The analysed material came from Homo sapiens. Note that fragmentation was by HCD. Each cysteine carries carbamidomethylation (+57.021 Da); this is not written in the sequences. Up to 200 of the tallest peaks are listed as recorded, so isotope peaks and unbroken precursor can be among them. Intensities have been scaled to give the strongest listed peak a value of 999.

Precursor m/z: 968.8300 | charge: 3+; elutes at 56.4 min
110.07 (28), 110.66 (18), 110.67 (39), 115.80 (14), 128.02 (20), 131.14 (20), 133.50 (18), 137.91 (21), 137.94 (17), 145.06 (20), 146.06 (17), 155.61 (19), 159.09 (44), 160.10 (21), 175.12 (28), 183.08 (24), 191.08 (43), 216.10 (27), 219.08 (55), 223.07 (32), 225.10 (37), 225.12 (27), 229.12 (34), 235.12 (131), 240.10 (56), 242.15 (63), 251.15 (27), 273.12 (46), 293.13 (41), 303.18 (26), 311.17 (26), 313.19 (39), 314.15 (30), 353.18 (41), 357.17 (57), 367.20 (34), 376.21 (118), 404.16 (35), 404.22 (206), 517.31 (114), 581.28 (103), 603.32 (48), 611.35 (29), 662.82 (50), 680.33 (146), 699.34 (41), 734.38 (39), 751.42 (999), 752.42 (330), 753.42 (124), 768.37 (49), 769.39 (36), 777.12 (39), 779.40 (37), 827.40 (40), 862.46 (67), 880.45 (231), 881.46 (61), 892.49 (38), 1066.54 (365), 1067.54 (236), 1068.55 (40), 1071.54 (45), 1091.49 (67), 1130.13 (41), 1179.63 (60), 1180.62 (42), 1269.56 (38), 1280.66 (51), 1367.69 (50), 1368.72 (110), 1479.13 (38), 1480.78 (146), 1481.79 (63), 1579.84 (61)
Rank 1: MSGQQLVEQSHVVLSTLWEPHITQR picked at isotope +1, 90%
Molecular formula: C127H203N37O39S; Calculated monoisotopic mass: 2902.4760 Da; Matched intensity: 75%; Backbone bonds with an ion: 14 of 24; Source protein: Bifunctional coenzyme A synthase (COASY, Q13057); Species: Homo sapiens; Measured neutral mass: 2903.468 Da (M+1 peak); Residues whose order the peaks leave open: M1-S2, G3-Q4, Q5-V12, P20-H21
Marked peaks: y1 (175.12), y2 (303.18), y3 (404.22), y4 (517.31), y6 (751.42), y6^2 (376.21), y7 (880.45), y8 (1066.54), y9 (1179.63), y10 (1280.66), y11 (1367.69), y12 (1480.78), y13 (1579.84), b2 (219.08), b4 (404.16), b12^2 (662.82), y6-NH3 (734.38), y7-H2O (862.46), y18-H2O^2 (1071.54), a2 (191.08), int SG (145.06), int QS (216.10), int SH (225.10), int VE (229.12), int PH (235.12), int QL (242.15), int HI (251.15), int SGQ (273.12), int GQQ (314.15), int VEQ (357.17), H immonium (110.07), W immonium (159.09), y6 iso1 (752.42), y6 iso2 (753.42), y7 iso1 (881.46), y8 iso1 (1067.54), y8 iso2 (1068.55), y9 iso1 (1180.62), y12 iso1 (1481.79)